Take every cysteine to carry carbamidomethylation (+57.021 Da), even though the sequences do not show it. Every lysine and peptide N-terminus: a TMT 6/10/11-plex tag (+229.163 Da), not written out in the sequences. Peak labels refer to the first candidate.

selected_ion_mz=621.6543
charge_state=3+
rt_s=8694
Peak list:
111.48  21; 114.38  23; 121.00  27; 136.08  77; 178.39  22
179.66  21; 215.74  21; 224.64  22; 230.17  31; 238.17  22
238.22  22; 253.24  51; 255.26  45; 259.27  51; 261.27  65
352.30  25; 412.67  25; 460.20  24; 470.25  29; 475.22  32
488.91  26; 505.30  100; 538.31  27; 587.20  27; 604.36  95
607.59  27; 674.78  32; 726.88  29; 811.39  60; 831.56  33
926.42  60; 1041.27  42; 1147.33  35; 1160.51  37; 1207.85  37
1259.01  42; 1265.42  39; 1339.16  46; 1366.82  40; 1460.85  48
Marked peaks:
811.39 y7
926.42 y8
1160.51 y10
505.30 b2
604.36 b3
136.08 imm(Y)
230.17 whole tag
Hits:
1. FQVVAYDSGESIYR [90%]
Formula: C82[13C]4H128N19[15N]O26
Theoretical neutral mass: 1861.9413 Da
Error: -0.1 ppm
Backbone bonds with an ion: 5 of 13
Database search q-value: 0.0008

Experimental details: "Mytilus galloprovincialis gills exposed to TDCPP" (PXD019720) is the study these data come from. This one is from Mytilus galloprovincialis. The sample: run type: fraction series; material: gills; mixed conditions: control, solvent control (acetone) and TDCPP 10 µg/L at 7 and 28 days; extract: high pH reversed-phase peptide fraction; fraction: fraction 4. Digestion was done with trypsin. Run on LTQ Orbitrap Elite.